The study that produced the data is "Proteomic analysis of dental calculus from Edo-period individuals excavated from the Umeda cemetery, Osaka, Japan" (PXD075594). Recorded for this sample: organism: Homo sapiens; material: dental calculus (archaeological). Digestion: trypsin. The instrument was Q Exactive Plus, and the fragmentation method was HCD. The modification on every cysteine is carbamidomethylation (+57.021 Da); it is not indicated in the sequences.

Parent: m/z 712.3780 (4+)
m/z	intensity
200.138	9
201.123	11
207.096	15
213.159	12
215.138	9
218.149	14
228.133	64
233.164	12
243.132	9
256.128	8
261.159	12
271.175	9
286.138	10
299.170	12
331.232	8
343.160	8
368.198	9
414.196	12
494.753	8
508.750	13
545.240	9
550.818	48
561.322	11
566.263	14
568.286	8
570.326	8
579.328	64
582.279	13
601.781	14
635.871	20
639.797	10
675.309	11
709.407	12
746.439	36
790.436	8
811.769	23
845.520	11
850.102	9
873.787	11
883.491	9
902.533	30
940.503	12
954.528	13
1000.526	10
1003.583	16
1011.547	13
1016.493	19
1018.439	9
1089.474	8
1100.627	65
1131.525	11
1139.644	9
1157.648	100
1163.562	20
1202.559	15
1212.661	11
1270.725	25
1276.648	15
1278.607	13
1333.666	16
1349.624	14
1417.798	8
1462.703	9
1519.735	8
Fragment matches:
218.149 → y2
331.232 → y3
561.322 → y5
746.439 → y7
902.533 → y9
1003.583 → y10
1100.627 → y11
550.818 → y11 2+
1157.648 → y12
579.328 → y12 2+
1270.725 → y13
635.871 → y13 2+
1417.798 → y14
709.407 → y14 2+
811.769 → y23 3+
850.102 → y24 3+
873.787 → y25 3+
228.133 → b3
299.170 → b4
414.196 → b5
201.123 → y2-NH3
1139.644 → y12-H2O
570.326 → y12-H2O 2+
200.138 → a3
271.175 → a4
215.138 → int EL-CO
233.164 → int FL-CO
243.132 → int EL
256.128 → int GPT
261.159 → int FL
286.138 → int VAD
343.160 → int GVAD
Rank 1: AGVADPNRPM[Oxidation]GSFLFLGPTGVGKTELAK [high, 99%]
Modifications: oxidation on M10 | Mass error: +1.1 ppm | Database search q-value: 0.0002